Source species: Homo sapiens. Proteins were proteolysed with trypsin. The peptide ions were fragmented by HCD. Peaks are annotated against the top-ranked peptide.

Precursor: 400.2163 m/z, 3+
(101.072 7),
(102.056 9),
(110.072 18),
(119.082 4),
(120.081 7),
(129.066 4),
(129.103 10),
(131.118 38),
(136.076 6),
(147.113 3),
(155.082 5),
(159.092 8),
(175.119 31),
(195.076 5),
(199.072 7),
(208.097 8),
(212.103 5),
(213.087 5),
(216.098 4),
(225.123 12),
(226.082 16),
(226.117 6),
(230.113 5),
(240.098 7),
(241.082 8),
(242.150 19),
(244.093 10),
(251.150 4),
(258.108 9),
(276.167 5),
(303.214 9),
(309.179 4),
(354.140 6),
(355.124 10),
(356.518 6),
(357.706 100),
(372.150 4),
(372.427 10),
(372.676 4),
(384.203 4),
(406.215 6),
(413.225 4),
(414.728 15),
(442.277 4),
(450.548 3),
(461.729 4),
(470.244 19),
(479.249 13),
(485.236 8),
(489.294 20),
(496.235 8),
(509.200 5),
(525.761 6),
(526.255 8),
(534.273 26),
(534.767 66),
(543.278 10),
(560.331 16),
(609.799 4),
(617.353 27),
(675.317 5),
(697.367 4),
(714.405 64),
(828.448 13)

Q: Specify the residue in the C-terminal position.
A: Arginine (R)

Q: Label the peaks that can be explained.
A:
| m/z | ion |
|---|---|
| 101.07 | imm. Q |
| 102.06 | imm. E |
| 129.07 | int(GA) |
| 155.08 | int(PG) |
| 159.09 | imm. W |
| 175.12 | y1 |
| 212.10 | int(NP) |
| 216.10 | int(EN-28) |
| 225.12 | b2-17 |
| 226.08 | int(EN-18) |
| 226.12 | int(PGA) |
| 230.11 | int(QE-28) |
| 240.10 | int(QE-18) |
| 242.15 | b2 |
| 244.09 | int(EN) |
| 258.11 | int(QE) |
| 303.21 | y2 |
| 309.18 | y5^2+ |
| 354.14 | int(QEN-18) |
| 357.71 | y6^2+ |
| 372.15 | int(QEN) |
| 406.22 | y7-17^2+ |
| 414.73 | y7^2+ |
| 470.24 | y8-18^2+ |
| 479.25 | y8^2+ |
| 485.24 | b4 |
| 489.29 | y3 |
| 534.27 | y9-18^2+ |
| 534.77 | y9-17^2+ |
| 543.28 | y9^2+ |
| 560.33 | y4 |
| 617.35 | y5 |
| 714.41 | y6 |
| 828.45 | y7 |

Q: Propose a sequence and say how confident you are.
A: LQENPGAWKR (almost certain)

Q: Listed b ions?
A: b2 and b4.

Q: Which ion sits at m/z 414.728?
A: Peak at m/z 414.728, assigned y7^2+: the last 7 residues (NPGAWKR), charge 2+.

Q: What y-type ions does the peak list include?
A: y1, y2, y3, y4, y5, y6, y7, y8 and y9.